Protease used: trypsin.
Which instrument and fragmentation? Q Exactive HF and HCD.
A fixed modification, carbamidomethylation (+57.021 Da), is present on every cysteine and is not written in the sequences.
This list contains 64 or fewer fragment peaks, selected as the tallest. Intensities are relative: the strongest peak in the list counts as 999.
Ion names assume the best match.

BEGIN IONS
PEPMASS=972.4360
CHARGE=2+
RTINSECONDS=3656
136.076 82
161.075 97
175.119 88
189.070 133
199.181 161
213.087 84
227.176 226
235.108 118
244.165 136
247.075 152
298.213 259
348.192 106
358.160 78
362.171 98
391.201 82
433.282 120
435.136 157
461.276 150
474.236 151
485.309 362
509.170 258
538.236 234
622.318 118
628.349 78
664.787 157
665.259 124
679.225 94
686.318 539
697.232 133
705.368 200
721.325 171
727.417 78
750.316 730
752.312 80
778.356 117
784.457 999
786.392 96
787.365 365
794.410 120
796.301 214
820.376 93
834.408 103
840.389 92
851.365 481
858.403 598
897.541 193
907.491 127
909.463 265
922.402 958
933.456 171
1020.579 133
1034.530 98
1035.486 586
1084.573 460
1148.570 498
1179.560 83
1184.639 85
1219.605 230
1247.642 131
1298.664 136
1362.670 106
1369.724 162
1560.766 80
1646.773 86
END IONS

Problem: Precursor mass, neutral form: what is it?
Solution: 1942.857 Da, calculated as (m/z − 1.00728) × 2.

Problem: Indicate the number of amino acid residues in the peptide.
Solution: A total of 17 residues.

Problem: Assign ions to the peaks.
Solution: 922.40 -> y8 | 750.32 -> y6 | 858.40 -> y8-CH4SO | 1035.49 -> y9 | 686.32 -> y6-CH4SO | 1148.57 -> y10 | 851.37 -> y7 | 1084.57 -> y10-CH4SO | 787.37 -> y7-CH4SO | 298.21 -> LIA internal | 509.17 -> MDFD internal | 538.24 -> y4 | 796.30 -> b7 | 435.14 -> b4 | 474.24 -> y4-CH4SO | 1298.66 -> y12-CH4SO | 244.17 -> y2 | 697.23 -> b6 | 189.07 -> b2 | 1247.64 -> y11 | 1362.67 -> y12 | 362.17 -> FDV internal | 161.08 -> a2 | 679.23 -> b6-H2O | 391.20 -> y3 | 1560.77 -> y14-CH4SO

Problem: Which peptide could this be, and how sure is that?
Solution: GMMDFDVLIATPDM[Oxidation]M[Oxidation]PK (prob. 0.99)

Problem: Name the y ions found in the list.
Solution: y2, y3, y4, y6, y7, y8, y9, y10, y11 and y12.

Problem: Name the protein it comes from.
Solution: Large ribosomal subunit protein uL1 (rplA, P36236), residues 108 to 124.